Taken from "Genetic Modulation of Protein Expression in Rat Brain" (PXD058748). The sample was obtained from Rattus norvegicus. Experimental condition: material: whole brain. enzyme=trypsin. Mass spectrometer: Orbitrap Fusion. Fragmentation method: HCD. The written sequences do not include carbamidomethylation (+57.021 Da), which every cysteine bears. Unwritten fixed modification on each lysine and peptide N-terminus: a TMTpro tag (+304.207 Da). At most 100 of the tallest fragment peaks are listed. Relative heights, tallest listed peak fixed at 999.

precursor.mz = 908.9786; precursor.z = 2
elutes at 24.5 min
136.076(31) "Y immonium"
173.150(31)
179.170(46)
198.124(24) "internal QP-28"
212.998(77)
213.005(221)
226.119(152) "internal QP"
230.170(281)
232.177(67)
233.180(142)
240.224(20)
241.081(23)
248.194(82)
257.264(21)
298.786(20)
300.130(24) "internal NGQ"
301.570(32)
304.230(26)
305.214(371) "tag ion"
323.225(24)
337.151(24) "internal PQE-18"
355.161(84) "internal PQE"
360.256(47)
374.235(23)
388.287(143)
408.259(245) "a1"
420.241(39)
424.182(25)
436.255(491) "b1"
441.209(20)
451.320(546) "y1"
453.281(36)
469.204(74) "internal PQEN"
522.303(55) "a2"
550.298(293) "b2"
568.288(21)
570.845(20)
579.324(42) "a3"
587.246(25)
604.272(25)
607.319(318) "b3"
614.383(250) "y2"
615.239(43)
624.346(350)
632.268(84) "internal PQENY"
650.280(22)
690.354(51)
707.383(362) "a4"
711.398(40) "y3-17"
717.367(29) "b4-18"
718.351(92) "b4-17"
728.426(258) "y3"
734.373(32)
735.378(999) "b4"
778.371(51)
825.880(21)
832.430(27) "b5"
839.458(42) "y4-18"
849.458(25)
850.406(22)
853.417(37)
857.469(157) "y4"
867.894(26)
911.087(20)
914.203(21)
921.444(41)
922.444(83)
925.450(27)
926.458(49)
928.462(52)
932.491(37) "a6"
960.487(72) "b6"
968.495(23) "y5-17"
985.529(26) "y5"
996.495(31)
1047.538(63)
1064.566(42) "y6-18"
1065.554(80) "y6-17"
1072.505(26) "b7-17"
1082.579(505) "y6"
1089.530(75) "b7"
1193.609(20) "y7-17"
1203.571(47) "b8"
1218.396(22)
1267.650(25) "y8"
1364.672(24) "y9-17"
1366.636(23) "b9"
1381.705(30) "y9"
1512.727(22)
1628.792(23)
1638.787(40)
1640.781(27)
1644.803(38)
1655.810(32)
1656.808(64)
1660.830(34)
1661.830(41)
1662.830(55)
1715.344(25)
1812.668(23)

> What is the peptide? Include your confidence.
- MNGQPQENYK: 99%

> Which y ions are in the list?
y1, y2, y3, y4, y5, y6, y8 and y9.

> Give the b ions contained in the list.
b1, b2, b3, b4, b5, b6, b7, b8 and b9.